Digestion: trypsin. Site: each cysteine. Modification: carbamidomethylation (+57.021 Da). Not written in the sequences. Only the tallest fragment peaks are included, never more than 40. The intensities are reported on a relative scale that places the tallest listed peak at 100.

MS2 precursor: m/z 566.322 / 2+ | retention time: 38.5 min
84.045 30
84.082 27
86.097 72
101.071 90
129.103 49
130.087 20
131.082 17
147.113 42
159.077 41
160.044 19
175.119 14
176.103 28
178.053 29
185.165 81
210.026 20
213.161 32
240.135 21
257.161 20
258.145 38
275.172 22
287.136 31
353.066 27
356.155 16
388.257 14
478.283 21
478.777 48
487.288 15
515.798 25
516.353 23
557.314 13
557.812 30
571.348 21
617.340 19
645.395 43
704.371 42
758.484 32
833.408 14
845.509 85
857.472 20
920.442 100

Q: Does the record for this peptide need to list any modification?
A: No, there is none to report.

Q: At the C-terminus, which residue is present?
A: It is lysine (K).

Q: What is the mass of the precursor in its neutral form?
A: With 1.00728 as the proton mass, (m/z − 1.00728) × 2 = 1130.629 Da.

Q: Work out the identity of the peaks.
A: 147.113 -> y1, 275.172 -> y2, 388.257 -> y3, 516.353 -> y4, 645.395 -> y5, 758.484 -> y6, 845.509 -> y7, 487.288 -> y8 2+, 515.798 -> y9 2+, 159.077 -> b2, 287.136 -> b3, 857.472 -> b8, 129.103 -> y1-H2O, 130.087 -> y1-NH3, 257.161 -> y2-H2O, 258.145 -> y2-NH3, 478.283 -> y8-H2O 2+, 478.777 -> y8-NH3 2+, 356.155 -> b4-H2O, 131.082 -> a2, 557.314 -> precursor-H2O 2+, 557.812 -> precursor-NH3 2+, 84.045 -> immonium E-H2O, 84.082 -> immonium K-NH3, 86.097 -> immonium L/I, 101.071 -> immonium Q

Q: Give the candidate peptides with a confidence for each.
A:
* TGQSIEKIQK (prob. 0.99)
Likely interfering peptide: IVSESGTGAGVR, 2+, precursor 566.80. Ions: 175.119 -> y1, 213.161 -> b2, 617.340 -> y7, 704.371 -> y8, 833.408 -> y9, 920.442 -> y10